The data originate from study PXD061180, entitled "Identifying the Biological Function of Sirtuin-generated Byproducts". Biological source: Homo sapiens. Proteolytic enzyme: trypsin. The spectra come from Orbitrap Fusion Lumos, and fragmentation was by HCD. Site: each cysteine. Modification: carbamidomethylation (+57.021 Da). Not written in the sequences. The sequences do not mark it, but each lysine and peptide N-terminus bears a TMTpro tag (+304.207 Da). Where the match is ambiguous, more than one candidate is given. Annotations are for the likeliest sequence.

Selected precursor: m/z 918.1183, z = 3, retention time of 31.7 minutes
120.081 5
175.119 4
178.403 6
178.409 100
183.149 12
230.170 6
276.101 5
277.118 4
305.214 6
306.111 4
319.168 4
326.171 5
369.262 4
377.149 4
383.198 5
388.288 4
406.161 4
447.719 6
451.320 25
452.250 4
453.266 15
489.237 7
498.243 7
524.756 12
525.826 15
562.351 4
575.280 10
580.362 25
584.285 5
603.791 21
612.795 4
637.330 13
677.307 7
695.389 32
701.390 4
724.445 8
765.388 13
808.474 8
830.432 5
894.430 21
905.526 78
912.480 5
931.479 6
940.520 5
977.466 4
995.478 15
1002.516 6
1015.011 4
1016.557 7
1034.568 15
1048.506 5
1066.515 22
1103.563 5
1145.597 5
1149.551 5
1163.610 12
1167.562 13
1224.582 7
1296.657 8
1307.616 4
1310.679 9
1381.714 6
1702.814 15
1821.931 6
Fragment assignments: 451.320 [y1 +K], 580.362 [y2 +E], 695.389 [y3 +D], 808.474 [y4 +I], 905.526 [y5 +P], 453.266 [y5++], 1034.568 [y6 +E], 1163.610 [y7 +E], 1310.679 [y8 +F], 1381.714 [y9 +A], 452.250 [b1 +M[+15.9949]], 637.330 [b3 +NA], 765.388 [b4 +Q], 894.430 [b5 +E], 995.478 [b6 +T], 1066.515 [b7 +A], 1167.562 [b8 +T], 1224.582 [b9 +G], 562.351 [y2-H2O], 1016.557 [y6-H2O], 1145.597 [y7-H2O], 701.390 [b4-CH4SO], 830.432 [b5-CH4SO], 931.479 [b6-CH4SO], 977.466 [b6-H2O], 1002.516 [b7-CH4SO], 1048.506 [b7-H2O], 1103.563 [b8-CH4SO], 1149.551 [b8-H2O], 1307.616 [b10-CH4SO], 276.101 [internal GM[+15.9949]A], 277.118 [internal FE], 306.111 [internal TGM[+15.9949]], 326.171 [internal PID], 377.149 [internal ATGM[+15.9949]], 406.161 [internal FEE], 120.081 [imm F], 305.214 [cleaved tag]
Proposed peptide: M[+15.9949]NAQETATGM[+15.9949]AFEEPIDEK
How sure: 0.99
Alternatives: -
Molecular formula: C104[13C]14H188N24[15N]4O42S2
Calculated mass: 2751.3228 Da
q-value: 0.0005